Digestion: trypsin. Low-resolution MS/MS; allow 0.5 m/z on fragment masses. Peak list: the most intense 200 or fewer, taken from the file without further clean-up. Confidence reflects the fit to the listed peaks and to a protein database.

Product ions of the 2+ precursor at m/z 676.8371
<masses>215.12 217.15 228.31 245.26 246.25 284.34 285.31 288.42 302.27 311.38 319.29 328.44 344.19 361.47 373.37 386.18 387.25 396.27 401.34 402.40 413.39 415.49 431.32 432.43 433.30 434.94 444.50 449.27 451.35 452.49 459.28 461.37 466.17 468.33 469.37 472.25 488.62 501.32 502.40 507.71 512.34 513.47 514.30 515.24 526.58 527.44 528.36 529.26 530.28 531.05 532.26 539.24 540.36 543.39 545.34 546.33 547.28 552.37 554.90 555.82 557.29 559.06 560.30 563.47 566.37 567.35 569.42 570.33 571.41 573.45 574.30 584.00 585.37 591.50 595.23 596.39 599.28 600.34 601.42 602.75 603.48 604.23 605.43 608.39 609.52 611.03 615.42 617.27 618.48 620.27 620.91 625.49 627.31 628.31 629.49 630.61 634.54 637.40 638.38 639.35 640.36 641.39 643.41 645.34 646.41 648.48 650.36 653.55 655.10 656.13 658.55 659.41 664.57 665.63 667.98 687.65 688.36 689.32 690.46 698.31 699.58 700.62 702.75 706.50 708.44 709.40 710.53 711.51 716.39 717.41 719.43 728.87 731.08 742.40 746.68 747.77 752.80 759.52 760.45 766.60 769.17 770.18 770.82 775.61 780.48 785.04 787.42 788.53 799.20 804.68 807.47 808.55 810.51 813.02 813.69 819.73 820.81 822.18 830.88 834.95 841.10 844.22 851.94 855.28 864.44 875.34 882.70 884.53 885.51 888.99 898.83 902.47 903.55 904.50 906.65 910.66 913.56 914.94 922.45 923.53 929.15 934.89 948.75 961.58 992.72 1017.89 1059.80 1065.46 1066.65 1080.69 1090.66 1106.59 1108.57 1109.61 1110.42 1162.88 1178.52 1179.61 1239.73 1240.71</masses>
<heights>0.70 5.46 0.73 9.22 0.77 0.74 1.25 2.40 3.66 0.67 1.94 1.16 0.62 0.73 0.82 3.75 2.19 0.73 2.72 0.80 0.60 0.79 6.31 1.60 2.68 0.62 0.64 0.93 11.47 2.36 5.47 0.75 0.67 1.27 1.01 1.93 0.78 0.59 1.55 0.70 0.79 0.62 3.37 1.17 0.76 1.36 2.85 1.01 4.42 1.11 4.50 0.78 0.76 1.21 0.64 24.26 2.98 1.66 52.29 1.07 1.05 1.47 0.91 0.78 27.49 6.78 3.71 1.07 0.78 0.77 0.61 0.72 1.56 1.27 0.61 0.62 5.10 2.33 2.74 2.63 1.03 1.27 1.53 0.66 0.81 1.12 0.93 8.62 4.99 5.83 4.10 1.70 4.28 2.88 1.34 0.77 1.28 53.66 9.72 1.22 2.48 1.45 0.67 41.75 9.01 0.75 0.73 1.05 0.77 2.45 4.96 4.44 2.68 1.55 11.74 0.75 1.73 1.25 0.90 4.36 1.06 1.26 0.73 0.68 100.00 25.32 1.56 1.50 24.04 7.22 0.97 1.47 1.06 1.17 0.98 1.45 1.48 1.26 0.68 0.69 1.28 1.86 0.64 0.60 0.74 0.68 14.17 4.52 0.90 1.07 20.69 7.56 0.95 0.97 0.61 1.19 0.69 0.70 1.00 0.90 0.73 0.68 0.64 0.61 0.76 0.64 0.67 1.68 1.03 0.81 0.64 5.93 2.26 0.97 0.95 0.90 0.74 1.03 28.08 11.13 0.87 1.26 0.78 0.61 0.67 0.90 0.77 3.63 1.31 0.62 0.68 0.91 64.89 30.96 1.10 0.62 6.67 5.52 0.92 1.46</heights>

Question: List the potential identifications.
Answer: LMWDVAADYLR, secure

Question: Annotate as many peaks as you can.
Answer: 217.15 = a2; 245.26 = b2; 431.32 = b3; 432.43 = b3 isotope; 433.30 = y3-18; 451.35 = y3; 452.49 = y3 isotope; 528.36 = b4-18; 529.26 = b4-18 isotope; 546.33 = b4; 547.28 = b4 isotope; 554.90 = y9^2+; 566.37 = y4; 567.35 = y4 isotope; 617.27 = a5; 627.31 = b5-18; 637.40 = y5; 638.38 = y5 isotope; 645.34 = b5; 646.41 = b5 isotope; 667.98 = parent-18^2+; 698.31 = b6-18; 708.44 = y6; 709.40 = y6 isotope; 716.39 = b6; 717.41 = b6 isotope; 787.42 = b7; 788.53 = b7 isotope; 807.47 = y7; 808.55 = y7 isotope; 902.47 = b8; 903.55 = b8 isotope; 922.45 = y8; 923.53 = y8 isotope; 1065.46 = b9; 1066.65 = b9 isotope; 1108.57 = y9; 1109.61 = y9 isotope; 1178.52 = b10; 1179.61 = b10 isotope